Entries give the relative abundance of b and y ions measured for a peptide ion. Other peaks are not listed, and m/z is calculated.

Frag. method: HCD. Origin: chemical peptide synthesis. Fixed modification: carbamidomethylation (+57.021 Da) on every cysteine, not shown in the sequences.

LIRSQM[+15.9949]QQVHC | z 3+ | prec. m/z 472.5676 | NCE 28
316.1074 100 y2,
598.3671 91 b5,
179.0485 63 y1,
595.2637 55 y9^2+,
415.1758 48 y3,
651.8057 44 y10^2+,
543.2344 32 y4,
671.2930 32 y5,
373.2049 26 b6^2+,
745.4025 24 b6,
299.6872 21 b5^2+,
383.2765 18 b3,
437.2342 12 b7^2+,
470.3085 12 b4,
501.2635 10 b8^2+,
873.4611 9 b7,
227.1754 9 b2,
818.3284 9 y6,
409.6678 8 y6^2+,
192.1419 6 b3^2+

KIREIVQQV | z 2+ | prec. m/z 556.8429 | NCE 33
867.5411 100 b7,
739.4825 86 b6,
434.2742 39 b7^2+,
640.4141 35 b5,
498.3035 25 b8^2+,
246.1448 18 y2,
370.2449 17 b6^2+,
527.3300 11 b4,
995.5997 11 b8,
871.4996 9 y7,
118.0863 8 y1,
398.2874 6 b3,
984.5837 5 y8,
320.7107 5 b5^2+,
374.2034 4 y3,
473.2718 1 y4

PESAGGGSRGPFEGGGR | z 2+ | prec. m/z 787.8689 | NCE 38
346.1833 100 y4,
674.8213 97 y15^2+,
227.1026 72 b2,
776.3686 72 y8,
314.1347 37 b3,
175.1190 33 y1,
1229.5546 28 b13,
719.3471 22 y7,
799.3693 16 b9,
475.2259 7 y5,
739.3426 6 y16^2+,
567.2759 5 y12^2+,
595.7867 5 y13^2+,
510.2545 5 y10^2+,
631.3052 5 y14^2+,
385.1718 5 b4,
1100.5120 4 b12,
1400.6189 4 b16

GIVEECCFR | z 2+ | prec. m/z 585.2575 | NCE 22
500.2048 100 y7^2+,
900.3339 69 y6,
771.2913 39 y5,
999.4023 35 y7,
171.1128 31 b2,
270.1812 30 b3,
642.2487 25 y4,
399.2238 10 b4,
482.2180 8 y3,
175.1190 8 y1,
528.2664 6 b5,
450.6706 6 y6^2+,
322.1874 6 y2,
688.2971 3 b6,
995.3961 3 b8,
556.7468 2 y8^2+,
848.3277 2 b7,
386.1493 2 y5^2+,
321.6280 1 y4^2+

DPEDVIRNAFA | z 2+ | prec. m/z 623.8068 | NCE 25
505.7487 100 b9^2+,
1010.4902 61 b9,
237.1234 45 y2,
579.2829 42 b10^2+,
470.2302 38 b8^2+,
691.3886 37 y6,
457.1565 32 b4,
556.2249 32 b5,
578.3045 31 y5,
905.4839 29 y8,
566.2933 24 y10^2+,
342.1296 24 b3,
790.4570 18 y7,
213.0870 17 b2,
1034.5265 15 y9,
825.4101 8 b7,
669.3090 8 b6,
939.4531 7 b8,
308.1605 2 y3,
422.2034 2 y4,
413.2087 2 b7^2+,
1157.5586 2 b10,
517.7669 1 y9^2+

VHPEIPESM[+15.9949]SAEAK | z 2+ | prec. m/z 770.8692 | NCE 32
237.1346 100 b2,
1304.6039 57 y12,
965.4244 43 y9,
739.3291 8 y7,
1078.5085 8 y10,
652.8055 8 y12^2+,
218.1499 7 y2,
147.1128 7 y1,
721.3350 6 y13^2+,
576.3140 5 b5,
1207.5511 4 y11,
463.2299 4 b4,
539.7579 4 y10^2+,
505.2617 4 y5,
483.2159 2 y9^2+